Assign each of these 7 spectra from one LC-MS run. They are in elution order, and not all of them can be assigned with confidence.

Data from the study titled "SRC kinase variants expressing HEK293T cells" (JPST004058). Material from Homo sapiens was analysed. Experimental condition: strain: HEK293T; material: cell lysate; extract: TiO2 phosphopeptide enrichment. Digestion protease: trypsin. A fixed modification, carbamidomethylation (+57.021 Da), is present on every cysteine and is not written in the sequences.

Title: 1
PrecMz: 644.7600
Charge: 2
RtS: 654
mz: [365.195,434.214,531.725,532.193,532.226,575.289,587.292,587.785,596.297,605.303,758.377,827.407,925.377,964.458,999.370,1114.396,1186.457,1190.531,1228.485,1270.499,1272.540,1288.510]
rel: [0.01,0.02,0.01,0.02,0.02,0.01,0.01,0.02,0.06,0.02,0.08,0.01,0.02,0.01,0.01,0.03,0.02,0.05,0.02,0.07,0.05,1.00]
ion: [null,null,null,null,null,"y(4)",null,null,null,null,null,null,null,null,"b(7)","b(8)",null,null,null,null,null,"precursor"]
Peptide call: GY(ph)FEHREDR
How sure: 0.90
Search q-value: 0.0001
Residues whose order the peaks leave open: G1-H5, R6-E7

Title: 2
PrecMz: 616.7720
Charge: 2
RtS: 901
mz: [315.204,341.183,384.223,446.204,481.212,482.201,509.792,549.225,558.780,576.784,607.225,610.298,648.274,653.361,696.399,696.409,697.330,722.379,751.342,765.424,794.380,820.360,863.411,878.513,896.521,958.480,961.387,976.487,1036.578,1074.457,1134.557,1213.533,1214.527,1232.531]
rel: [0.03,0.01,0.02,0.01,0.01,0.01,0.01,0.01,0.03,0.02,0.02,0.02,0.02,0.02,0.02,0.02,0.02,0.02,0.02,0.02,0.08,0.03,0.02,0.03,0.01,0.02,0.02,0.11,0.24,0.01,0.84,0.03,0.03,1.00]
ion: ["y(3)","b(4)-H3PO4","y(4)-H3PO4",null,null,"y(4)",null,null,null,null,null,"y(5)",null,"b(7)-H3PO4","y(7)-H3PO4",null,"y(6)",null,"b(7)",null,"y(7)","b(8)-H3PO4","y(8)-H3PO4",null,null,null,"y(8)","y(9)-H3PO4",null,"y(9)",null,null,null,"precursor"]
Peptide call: SALS(ph)PSKS(ph)PAK
How sure: 0.98
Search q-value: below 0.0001
Residues whose order the peaks leave open: S1-A2, P9-K11

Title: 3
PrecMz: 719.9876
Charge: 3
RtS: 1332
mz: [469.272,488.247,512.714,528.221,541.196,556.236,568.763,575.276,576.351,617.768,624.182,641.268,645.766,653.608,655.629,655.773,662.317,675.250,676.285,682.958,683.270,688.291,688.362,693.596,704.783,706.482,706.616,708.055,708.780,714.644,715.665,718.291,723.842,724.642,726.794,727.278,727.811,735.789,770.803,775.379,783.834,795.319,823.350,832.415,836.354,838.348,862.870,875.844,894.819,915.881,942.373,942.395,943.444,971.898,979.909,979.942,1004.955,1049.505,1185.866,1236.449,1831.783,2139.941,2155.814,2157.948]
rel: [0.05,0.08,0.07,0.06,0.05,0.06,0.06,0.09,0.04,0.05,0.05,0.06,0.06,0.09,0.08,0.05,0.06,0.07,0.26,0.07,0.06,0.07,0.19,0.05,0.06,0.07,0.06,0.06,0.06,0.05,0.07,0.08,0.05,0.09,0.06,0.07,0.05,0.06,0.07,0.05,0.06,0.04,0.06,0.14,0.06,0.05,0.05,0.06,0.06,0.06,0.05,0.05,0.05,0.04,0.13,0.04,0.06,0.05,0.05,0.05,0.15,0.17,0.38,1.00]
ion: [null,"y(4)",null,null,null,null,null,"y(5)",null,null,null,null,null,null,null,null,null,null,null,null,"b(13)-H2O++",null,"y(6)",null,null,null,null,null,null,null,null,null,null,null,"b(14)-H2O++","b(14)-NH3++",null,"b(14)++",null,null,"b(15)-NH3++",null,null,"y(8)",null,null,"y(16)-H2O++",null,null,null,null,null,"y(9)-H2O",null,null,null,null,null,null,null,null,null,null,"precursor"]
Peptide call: LSQSVY(ph)HGASSEGSLSPDTR
How sure: 0.75

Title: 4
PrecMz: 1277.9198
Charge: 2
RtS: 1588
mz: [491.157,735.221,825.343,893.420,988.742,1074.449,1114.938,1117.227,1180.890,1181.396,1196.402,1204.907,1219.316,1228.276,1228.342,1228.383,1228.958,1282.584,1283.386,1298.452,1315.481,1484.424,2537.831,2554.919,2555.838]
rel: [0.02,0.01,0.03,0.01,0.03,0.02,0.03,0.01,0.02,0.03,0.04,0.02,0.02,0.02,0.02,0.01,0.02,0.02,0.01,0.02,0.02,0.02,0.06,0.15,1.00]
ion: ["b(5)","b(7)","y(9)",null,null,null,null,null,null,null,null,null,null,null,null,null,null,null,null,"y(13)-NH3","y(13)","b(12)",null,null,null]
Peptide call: GGM(ox)NDDEDFY(ph)DEDMGDGGGGSYR
How sure: 0.60

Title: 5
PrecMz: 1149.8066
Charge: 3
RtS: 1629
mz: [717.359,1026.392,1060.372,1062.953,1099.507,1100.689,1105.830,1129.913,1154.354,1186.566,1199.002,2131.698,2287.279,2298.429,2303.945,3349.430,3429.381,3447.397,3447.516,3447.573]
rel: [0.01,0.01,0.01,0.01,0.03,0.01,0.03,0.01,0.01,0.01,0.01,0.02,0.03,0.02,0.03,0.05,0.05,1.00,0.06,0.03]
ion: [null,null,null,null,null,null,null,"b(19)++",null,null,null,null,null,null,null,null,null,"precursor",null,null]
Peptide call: REES(ph)PMDVDQPS(ph)PSAQDTQSIASDGTPQGEK
How sure: 0.15
Alternative assignments: REES(ph)PMDVDQPSPSAQDTQSIASDGT(ph)PQGEK, probability 0.10; REESPMDVDQPS(ph)PSAQDTQSIASDGT(ph)PQGEK, probability 0.05

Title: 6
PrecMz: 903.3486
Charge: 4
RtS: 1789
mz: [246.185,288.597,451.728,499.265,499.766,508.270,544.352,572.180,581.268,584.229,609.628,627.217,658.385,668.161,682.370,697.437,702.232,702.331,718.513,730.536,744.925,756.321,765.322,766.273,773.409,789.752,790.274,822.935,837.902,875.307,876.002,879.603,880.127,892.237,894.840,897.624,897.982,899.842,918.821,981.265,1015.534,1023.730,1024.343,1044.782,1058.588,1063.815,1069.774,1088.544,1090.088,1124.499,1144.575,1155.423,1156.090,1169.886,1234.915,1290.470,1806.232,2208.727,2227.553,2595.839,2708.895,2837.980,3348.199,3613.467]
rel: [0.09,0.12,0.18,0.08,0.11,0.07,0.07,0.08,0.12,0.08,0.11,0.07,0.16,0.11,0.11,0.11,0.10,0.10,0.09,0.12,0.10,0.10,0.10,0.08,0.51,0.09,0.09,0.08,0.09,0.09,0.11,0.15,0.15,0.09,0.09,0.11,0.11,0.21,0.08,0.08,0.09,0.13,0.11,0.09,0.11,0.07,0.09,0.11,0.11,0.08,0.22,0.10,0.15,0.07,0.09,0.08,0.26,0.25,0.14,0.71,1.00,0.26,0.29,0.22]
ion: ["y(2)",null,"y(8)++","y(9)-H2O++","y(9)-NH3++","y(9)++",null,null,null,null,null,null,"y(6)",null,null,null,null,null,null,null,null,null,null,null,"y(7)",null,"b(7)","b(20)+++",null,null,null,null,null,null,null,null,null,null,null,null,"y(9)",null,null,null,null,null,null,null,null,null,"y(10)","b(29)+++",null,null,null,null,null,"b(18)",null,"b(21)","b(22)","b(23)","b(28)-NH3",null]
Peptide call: VDEEDSDEESHHDEMS(ph)EQEEELEDDPTVVK
How sure: 0.50
Alternative assignments: VDEEDSDEES(ph)HHDEMSEQEEELEDDPTVVK, probability 0.30; VDEEDS(ph)DEESHHDEMSEQEEELEDDPTVVK, probability 0.10

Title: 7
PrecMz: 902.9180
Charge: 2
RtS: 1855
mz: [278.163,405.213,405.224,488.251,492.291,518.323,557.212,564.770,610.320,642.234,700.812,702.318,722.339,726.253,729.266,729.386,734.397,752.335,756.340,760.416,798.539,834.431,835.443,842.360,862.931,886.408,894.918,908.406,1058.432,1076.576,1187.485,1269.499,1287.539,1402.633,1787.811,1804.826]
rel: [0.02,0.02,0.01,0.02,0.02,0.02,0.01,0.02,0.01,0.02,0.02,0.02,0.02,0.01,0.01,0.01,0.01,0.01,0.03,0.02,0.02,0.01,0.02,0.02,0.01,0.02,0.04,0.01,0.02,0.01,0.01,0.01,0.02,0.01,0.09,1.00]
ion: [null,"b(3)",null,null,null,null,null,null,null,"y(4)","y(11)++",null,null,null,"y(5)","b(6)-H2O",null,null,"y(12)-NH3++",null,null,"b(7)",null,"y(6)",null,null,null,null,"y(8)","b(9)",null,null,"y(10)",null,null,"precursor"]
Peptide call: YLQLTQSELSSY(ph)HR
How sure: 0.75
Alternative assignments: YLQLTQSELSS(ph)YHR, probability 0.15